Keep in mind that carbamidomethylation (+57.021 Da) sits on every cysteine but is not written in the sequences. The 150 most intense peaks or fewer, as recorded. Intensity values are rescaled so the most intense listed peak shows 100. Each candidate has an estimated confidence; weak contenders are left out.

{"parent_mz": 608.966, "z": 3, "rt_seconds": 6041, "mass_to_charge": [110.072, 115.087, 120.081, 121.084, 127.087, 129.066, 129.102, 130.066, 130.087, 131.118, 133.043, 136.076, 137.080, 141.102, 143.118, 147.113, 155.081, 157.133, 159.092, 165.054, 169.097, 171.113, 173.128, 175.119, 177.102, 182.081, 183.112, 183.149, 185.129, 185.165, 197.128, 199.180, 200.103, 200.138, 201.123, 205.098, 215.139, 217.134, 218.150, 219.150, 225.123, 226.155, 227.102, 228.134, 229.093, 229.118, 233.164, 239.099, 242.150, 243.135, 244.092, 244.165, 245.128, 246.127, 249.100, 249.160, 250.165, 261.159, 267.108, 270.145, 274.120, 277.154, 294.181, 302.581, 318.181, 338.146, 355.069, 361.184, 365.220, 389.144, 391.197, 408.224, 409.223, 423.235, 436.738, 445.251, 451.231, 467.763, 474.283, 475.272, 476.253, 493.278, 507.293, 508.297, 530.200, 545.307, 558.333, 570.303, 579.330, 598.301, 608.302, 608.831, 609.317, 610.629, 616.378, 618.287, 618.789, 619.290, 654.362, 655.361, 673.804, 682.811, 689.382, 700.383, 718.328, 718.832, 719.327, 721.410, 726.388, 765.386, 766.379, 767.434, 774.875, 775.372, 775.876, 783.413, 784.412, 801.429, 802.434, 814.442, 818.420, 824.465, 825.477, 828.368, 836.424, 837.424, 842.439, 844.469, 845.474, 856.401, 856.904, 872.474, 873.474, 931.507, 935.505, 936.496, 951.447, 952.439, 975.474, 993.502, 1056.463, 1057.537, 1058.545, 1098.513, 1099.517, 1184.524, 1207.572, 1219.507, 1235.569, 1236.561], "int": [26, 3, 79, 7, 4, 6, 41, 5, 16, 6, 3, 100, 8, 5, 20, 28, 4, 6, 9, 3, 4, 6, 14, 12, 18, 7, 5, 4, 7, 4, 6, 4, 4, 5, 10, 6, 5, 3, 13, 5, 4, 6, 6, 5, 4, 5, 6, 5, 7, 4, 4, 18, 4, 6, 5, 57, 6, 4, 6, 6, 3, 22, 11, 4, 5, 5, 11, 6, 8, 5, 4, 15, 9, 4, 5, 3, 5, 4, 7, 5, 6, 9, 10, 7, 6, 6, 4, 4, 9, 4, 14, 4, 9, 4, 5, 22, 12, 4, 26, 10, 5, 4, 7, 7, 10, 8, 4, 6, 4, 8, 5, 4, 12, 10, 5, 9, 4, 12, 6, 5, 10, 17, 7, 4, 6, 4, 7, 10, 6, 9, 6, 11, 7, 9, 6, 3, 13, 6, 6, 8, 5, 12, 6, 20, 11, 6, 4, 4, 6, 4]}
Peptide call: IYLAEHFDDLDQFAK - near certain
Theoretical neutral mass: 1823.8730 Da; Intensity explained: 48%; Bonds covered: 12 of 14; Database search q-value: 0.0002; Residues the ladder does not order: D9-D11
Peak identities: 110.072 -> H immonium, 120.081 -> F immonium, 121.084 -> F immonium M+1, 129.102 -> y1-H2O, 130.087 -> y1-NH3, 136.076 -> Y immonium, 137.080 -> Y immonium M+1, 147.113 -> y1, 157.133 -> int LA-CO, 183.112 -> y3++, 185.129 -> int LA, 200.138 -> y2-H2O, 201.123 -> y2-NH3, 218.150 -> y2, 229.118 -> int DL, 244.092 -> int DQ, 249.100 -> int EH-H2O, 249.160 -> a2, 250.165 -> a2 M+1, 267.108 -> int EH, 277.154 -> b2, 338.146 -> int AEH, 365.220 -> y3, 451.231 -> int LAEH, 476.253 -> y4-NH3, 493.278 -> y4, 618.287 -> y10++, 618.789 -> y10++ M+1, 619.290 -> y10++ M+2, 673.804 -> y11-H2O++, 682.811 -> y11++, 718.328 -> y12++, 718.832 -> y12++ M+1, 774.875 -> y13++, 775.372 -> y13++ M+1, 775.876 -> y13++ M+2, 836.424 -> y7, 837.424 -> y7 M+1, 856.401 -> y14++, 856.904 -> y14++ M+1, 951.447 -> y8, 1098.513 -> y9, 1099.517 -> y9 M+1, 1235.569 -> y10

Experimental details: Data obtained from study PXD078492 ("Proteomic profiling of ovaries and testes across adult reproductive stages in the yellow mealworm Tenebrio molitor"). Source species: Tenebrio molitor. Experimental condition: material: ovary; time: 1 days post-eclosion. Protein cleavage by trypsin. Tandem mass spectra were obtained on Q Exactive HF by means of HCD fragmentation.